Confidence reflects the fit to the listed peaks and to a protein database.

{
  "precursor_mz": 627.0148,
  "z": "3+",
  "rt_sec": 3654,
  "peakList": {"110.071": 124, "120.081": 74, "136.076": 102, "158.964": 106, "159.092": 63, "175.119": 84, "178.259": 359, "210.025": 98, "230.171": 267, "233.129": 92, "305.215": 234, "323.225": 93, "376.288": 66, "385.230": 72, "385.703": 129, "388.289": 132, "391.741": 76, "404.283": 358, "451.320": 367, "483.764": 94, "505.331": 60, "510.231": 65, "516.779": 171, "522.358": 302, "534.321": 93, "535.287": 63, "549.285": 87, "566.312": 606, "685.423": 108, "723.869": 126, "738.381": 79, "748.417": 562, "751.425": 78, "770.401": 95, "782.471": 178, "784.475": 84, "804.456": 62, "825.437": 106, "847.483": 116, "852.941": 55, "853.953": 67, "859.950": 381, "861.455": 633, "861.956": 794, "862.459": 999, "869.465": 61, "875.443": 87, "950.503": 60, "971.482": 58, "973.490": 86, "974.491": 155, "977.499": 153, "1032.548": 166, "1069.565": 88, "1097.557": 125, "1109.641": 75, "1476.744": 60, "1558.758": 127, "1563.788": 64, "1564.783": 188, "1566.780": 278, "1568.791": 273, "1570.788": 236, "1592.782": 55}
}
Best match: unidentified
Precursor neutral mass: 1878.023 Da

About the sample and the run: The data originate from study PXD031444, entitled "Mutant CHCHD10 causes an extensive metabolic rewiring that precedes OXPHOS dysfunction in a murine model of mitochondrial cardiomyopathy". Sample origin: Mus musculus. Sample details: material: heart. Proteolysis: trypsin. Tandem mass spectra were obtained on Orbitrap Fusion Lumos by means of HCD fragmentation.